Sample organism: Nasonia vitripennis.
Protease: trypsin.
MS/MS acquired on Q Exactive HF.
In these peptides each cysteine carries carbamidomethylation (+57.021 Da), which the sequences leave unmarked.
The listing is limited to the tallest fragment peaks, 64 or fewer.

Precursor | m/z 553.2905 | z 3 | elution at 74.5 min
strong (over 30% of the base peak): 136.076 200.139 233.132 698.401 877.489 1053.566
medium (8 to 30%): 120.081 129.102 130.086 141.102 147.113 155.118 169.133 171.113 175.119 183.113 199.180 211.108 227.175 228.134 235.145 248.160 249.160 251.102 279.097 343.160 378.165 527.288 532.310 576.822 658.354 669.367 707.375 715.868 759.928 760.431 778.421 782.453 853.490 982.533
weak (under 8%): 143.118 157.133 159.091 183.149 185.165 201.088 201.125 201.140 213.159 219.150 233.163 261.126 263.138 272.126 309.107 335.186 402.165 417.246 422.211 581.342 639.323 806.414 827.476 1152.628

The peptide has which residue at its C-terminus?
Lysine (K).

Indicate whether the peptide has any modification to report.
Negative.

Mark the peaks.
147.113 y1+, 248.160 y2+, 532.310 y5+, 669.367 y6+, 335.186 y6++, 782.453 y7+, 853.490 y8+, 982.533 y9+, 1053.566 y10+, 527.288 y10++, 1152.628 y11+, 576.822 y11++, 658.354 y12++, 715.868 y13++, 228.134 b2+, 343.160 b3+, 129.102 y1-H2O+, 130.086 y1-NH3+, 201.125 y4-NH3++, 211.108 b2-NH3+, 200.139 a2+, 272.126 int(AEA), 378.165 int(DYV), 422.211 int(HNAV), 136.076 immonium Y

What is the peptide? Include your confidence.
  NLDYVAEAIHNAVTK: 0.99

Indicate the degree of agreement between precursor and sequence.
The error is +1.5 ppm relative to the theoretical m/z of 553.2897.

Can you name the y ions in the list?
y1, y2, y5, y6, y7, y8, y9, y10, y11, y12 and y13.

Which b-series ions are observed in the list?
b2 and b3.